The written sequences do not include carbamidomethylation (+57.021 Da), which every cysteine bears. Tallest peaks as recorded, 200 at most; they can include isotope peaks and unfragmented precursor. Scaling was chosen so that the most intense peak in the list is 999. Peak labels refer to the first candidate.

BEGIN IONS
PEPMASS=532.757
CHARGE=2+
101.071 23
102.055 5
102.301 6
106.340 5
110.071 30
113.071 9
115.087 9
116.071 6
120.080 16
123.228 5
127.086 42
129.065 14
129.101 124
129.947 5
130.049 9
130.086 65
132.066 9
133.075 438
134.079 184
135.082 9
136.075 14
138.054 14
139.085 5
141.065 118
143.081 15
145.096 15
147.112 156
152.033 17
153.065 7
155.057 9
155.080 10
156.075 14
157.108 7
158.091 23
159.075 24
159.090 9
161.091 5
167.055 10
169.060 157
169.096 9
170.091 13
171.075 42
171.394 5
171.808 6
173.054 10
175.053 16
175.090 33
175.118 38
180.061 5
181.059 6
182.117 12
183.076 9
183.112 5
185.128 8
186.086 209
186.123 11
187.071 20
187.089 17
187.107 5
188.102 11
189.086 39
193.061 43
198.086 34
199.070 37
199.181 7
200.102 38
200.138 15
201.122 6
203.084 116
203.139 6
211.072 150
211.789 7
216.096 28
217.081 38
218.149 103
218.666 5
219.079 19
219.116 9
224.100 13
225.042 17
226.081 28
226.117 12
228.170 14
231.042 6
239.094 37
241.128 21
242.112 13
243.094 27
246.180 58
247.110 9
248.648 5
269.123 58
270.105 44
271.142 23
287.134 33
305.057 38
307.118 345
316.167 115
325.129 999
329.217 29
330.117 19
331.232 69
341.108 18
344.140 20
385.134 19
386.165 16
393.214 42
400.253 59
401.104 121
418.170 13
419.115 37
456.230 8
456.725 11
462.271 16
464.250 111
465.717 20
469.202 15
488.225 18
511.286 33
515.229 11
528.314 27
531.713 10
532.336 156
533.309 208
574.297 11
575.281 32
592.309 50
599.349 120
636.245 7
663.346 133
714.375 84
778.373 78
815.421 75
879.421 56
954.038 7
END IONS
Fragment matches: 147.112 -> y(1), 246.180 -> y(2), 393.214 -> y(3), 464.250 -> y(4), 592.309 -> y(5), 663.346 -> y(6), 778.373 -> y(7), 879.421 -> y(8), 186.086 -> b(2), 287.134 -> b(3), 129.101 -> y(1)-H2O, 130.086 -> y(1)-NH3, 228.170 -> y(2)-H2O, 329.217 -> y(3)-CH4SO, 400.253 -> y(4)-CH4SO, 528.314 -> y(5)-CH4SO, 575.281 -> y(5)-NH3, 599.349 -> y(6)-CH4SO, 714.375 -> y(7)-CH4SO, 815.421 -> y(8)-CH4SO, 488.225 -> y(9)-H2O^2, 169.060 -> b(2)-NH3, 269.123 -> b(3)-H2O, 270.105 -> b(3)-NH3, 385.134 -> b(4)-NH3, 158.091 -> a(2), 386.165 -> int. DAQA, 418.170 -> int. AQAM(ox), 101.071 -> Q immonium, 187.089 -> b(2) 13C
Top hit: ANTDAQAM(ox)VK
Estimated confidence: 0.99
Formula: C42H73N13O17S
Monoisotopic mass: 1063.4968 Da

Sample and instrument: The enzyme used for digestion was trypsin. Spectrometer: Q Exactive. Fragment m/z values are singly charged equivalents where a charge could be assigned, and as recorded otherwise.